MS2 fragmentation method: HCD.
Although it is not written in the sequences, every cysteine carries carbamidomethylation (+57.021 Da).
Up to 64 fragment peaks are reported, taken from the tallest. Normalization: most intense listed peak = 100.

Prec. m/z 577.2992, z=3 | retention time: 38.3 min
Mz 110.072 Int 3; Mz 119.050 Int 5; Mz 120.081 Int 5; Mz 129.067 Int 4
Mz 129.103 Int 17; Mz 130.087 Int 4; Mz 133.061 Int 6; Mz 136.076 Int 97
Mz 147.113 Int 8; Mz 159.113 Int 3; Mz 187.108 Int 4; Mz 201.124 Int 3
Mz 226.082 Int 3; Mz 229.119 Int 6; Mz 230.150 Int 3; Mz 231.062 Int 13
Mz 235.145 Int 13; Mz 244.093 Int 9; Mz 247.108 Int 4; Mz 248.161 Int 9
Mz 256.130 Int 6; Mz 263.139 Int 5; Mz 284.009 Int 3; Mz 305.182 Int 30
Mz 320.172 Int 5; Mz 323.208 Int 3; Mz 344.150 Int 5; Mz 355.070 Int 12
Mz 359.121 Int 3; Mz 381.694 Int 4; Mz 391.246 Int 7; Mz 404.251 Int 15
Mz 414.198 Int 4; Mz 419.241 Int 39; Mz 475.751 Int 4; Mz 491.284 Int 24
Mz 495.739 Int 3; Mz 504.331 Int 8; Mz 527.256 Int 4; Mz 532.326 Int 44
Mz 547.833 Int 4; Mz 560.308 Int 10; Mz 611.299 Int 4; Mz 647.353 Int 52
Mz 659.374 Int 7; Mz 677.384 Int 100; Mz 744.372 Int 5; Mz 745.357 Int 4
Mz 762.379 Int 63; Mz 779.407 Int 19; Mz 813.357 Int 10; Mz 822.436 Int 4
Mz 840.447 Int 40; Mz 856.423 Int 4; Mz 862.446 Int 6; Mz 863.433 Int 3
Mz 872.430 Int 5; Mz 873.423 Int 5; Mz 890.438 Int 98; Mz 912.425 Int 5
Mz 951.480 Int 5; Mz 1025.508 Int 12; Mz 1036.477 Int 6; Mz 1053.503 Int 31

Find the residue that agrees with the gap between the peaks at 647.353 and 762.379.
The match is aspartate (D): gap 115.026, residue mass 115.027.

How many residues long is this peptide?
Residues: 15.

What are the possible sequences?
RYVLDDQYVSSVGTK - near certain

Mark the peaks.
m/z 129.103: y1-H2O
m/z 130.087: y1-NH3
m/z 136.076: Y immonium
m/z 147.113: y1
m/z 159.113: int(VS-CO)
m/z 187.108: int(VS)
m/z 201.124: int(LD-CO)
m/z 229.119: int(LD)
m/z 230.150: y2-H2O
m/z 231.062: int(DD)
m/z 235.145: int(YV-CO)
m/z 244.093: int(DQ)
m/z 248.161: y2
m/z 263.139: int(YV)
m/z 305.182: y3
m/z 320.172: b2
m/z 359.121: int(DDQ)
m/z 381.694: b6^2
m/z 391.246: a3
m/z 404.251: y4
m/z 419.241: b3
m/z 475.751: y9-H2O^2
m/z 491.284: y5
m/z 504.331: a4
m/z 527.256: b8^2
m/z 532.326: b4
m/z 560.308: y6-H2O
m/z 611.299: b10-H2O^2
m/z 647.353: b5
m/z 659.374: y7-H2O
m/z 677.384: y7
m/z 744.372: b6-H2O
m/z 745.357: b6-NH3
m/z 762.379: b6
m/z 822.436: y8-H2O
m/z 840.447: y8
m/z 862.446: a7
m/z 872.430: b7-H2O
m/z 890.438: b7
m/z 951.480: y9-NH3
m/z 1025.508: a8
m/z 1036.477: b8-NH3
m/z 1053.503: b8

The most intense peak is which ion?
You are looking at y7 at m/z 677.384, which corresponds to the last 7 residues (VSSVGTK), charge 1+.

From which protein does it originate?
Cytoplasmic tyrosine-protein kinase BMX (BMX, P51813), residues 559 to 573.